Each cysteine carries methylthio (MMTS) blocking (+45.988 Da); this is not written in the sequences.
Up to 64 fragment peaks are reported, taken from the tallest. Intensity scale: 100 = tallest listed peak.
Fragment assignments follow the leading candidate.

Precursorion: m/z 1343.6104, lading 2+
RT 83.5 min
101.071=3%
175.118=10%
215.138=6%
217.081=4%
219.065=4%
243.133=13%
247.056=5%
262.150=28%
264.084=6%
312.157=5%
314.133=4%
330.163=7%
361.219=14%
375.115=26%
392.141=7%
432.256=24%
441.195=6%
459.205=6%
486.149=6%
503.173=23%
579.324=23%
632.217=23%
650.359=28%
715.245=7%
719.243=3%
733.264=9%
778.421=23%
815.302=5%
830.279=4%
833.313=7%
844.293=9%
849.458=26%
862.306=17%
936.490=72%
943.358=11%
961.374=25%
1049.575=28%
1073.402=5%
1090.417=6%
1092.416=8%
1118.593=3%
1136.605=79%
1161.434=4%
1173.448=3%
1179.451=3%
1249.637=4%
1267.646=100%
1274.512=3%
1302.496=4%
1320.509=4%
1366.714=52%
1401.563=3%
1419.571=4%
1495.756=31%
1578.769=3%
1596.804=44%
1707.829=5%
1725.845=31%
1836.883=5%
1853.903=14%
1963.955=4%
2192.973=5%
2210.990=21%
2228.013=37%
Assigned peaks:
- imm(Q), 101.071
- y1, 175.118
- a2, 215.138
- internal ES, 217.081
- b2, 243.133
- internal PC, 247.056
- y2, 262.150
- b3-H2O, 312.157
- internal SEP, 314.133
- b3, 330.163
- y3, 361.219
- internal PCQ, 375.115
- y4, 432.256
- b4-H2O, 441.195
- b4, 459.205
- internal PCQQ, 503.173
- y5, 579.324
- internal PCQQE, 632.217
- y6, 650.359
- internal PCQQET, 733.264
- y7, 778.421
- b7-H2O, 815.302
- b7, 833.313
- y8, 849.458
- y9, 936.490
- b8-H2O, 943.358
- b8, 961.374
- y10, 1049.575
- b9, 1090.417
- y11-H2O, 1118.593
- y11, 1136.605
- b10-H2O, 1173.448
- y12-H2O, 1249.637
- y12, 1267.646
- b11-H2O, 1302.496
- b11, 1320.509
- y13, 1366.714
- b12-H2O, 1401.563
- b12, 1419.571
- y14, 1495.756
- y15, 1596.804
- y16-H2O, 1707.829
- y16, 1725.845
- y17-NH3, 1836.883
- y17, 1853.903
- y18-H2O, 1963.955
- y20-NH3, 2210.990
- y20, 2228.013
Peptide call: IESEPCQQETEVMSLSAQAFAVSR - very strong, 99%
Modified residues: only the fixed ones
Error: -0.8 ppm
Intensity explained: 91%
Backbone bonds with an ion: 20 of 23
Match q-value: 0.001
Source protein: Vitellogenin (EOD39_13742, A0A662YPA3)
Location: 833-856

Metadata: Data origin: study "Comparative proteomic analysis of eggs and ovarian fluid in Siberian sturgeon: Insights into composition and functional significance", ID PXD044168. The sample is from Acipenser baerii. The digest was prepared with trypsin. Instrument: Orbitrap Exploris 480.